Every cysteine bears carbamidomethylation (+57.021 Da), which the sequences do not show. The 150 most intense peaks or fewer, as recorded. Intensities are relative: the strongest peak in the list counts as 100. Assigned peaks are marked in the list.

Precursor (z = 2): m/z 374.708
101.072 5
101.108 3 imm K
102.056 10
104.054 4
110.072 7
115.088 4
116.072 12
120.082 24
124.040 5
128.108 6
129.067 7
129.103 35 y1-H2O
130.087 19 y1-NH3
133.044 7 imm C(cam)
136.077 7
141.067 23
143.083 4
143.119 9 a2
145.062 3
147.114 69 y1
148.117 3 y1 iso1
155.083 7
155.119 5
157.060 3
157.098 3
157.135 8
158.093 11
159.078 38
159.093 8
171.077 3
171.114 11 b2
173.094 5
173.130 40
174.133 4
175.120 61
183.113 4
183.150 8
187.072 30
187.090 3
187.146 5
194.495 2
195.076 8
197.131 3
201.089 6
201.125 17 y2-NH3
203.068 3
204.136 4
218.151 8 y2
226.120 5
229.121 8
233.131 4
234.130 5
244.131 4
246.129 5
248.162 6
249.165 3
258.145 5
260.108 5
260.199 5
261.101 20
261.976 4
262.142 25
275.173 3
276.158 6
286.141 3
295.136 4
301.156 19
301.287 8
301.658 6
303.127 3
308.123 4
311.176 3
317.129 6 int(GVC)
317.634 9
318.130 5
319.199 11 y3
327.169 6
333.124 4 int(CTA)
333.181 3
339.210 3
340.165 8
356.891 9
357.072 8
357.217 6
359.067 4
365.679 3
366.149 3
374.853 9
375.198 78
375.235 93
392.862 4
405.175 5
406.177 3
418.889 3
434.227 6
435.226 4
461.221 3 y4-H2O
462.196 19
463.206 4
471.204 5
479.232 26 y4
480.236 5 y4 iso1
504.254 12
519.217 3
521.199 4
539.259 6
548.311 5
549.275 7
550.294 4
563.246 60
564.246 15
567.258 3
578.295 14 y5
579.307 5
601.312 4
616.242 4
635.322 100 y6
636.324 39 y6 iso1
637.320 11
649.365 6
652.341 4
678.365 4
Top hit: IGVCTAK (99%)
PTMs: only the fixed ones
Elemental formula: C31H57N9O10S
Matched intensity: 28%
Cleavages seen: 6 of 6
Protein match: CCN family member 2 (CCN2, P29279)
Species: Homo sapiens
Observed mass: 747.401 Da
Stretches of unproven order: none

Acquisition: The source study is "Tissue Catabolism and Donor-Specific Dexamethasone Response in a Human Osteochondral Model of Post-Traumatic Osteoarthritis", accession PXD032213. This sample is of Homo sapiens origin. Sample details: material: explant culture medium; clinical group: normal (Collins grade 0-1); treatment: mechanical injury + TNF-alpha/IL-6/sIL-6R; dose: 60% strain impact; 25 ng/mL TNF-alpha + 50 ng/mL IL-6 + 250 ng/mL sIL-6R; time: pooled medium days 3-21; medium: low-glucose phenol red-free DMEM. Proteins were cut into peptides with trypsin. Instrument: Q Exactive HF-X, HCD.